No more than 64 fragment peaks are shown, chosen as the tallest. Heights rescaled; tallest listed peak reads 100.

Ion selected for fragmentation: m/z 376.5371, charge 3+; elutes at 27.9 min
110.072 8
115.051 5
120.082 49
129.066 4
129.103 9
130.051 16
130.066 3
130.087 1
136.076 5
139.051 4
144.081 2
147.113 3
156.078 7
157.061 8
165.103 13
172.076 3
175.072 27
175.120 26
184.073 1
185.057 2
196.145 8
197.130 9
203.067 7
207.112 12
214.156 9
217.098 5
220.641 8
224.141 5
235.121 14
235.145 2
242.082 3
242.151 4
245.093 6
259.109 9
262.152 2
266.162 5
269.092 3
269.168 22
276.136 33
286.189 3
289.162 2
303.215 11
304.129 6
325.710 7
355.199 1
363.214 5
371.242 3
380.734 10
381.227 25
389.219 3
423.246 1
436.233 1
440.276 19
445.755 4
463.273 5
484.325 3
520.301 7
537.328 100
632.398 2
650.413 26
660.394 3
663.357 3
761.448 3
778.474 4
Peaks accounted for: 175.120 -> y1 +R, 303.215 -> y2 +K, 440.276 -> y3 +H, 220.641 -> y3(2+), 537.328 -> y4 +P, 269.168 -> y4(2+), 650.413 -> y5 +L, 325.710 -> y5(2+), 778.474 -> y6 +Q, 463.273 -> y7(2+) +F, 203.067 -> b2 +N(deam)S, 286.189 -> y2-17, 423.246 -> y3-17, 520.301 -> y4-17, 761.448 -> y6-17, 381.227 -> y6-17(2+), 185.057 -> b2-18, 175.072 -> a2, 214.156 -> int. QL-28, 235.121 -> int. PH, 242.151 -> int. QL, 266.162 -> int. HK, 276.136 -> int. FQ, 363.214 -> int. PHK, 389.219 -> int. FQL, 110.072 -> imm. H, 120.082 -> imm. F
Call: N(deam)SFQLPHKR (near certain, 99%)
Chemical formula: C50H78N16O14
Calculated mass: 1126.5883 Da
Precursor mass error: +1.0 ppm
Matched intensity: 70%
Bonds covered: 7 of 8
Protein: Insulin-like peptide INSL5 (INSL5, Q9Y5Q6)
Location: 63-71
Order not fixed by the main ion series: N1-S2

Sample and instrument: Taxonomy: Homo sapiens. Fragmentation technique: HCD.